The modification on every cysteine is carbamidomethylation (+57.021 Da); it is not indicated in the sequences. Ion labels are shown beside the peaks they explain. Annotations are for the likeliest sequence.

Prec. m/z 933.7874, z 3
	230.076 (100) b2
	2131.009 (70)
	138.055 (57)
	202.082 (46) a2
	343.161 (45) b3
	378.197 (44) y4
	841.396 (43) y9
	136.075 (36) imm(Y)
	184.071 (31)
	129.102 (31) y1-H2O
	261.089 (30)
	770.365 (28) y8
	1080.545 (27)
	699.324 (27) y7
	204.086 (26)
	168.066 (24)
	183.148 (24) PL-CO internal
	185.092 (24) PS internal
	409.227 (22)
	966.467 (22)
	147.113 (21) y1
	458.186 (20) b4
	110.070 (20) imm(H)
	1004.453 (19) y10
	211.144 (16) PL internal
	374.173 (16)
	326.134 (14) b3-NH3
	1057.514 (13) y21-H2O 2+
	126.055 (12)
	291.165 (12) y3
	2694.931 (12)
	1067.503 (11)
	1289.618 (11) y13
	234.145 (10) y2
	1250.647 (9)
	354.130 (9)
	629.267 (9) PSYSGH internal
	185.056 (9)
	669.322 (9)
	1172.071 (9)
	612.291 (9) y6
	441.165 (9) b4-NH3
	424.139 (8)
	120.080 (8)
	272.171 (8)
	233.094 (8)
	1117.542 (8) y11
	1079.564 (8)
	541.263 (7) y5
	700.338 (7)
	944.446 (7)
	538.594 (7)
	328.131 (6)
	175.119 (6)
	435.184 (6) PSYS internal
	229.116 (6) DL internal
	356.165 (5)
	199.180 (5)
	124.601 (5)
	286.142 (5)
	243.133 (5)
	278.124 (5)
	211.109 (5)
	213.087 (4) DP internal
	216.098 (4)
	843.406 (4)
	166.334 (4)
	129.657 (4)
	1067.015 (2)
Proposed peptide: NDLDPLPSYSGHTLTALYAASAYSGSK (99%)
Calculated mass: 2798.3399 Da | Error: +0.2 ppm | Bond coverage: 15 of 26 | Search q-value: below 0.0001 | Order not fixed by the main ion series: N1-D2, P5-L14, T15-A16

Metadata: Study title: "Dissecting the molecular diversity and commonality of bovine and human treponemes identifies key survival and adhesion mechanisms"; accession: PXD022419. Experimental condition: material: cell pellet. The digesting enzyme was trypsin. Acquired on Q Exactive.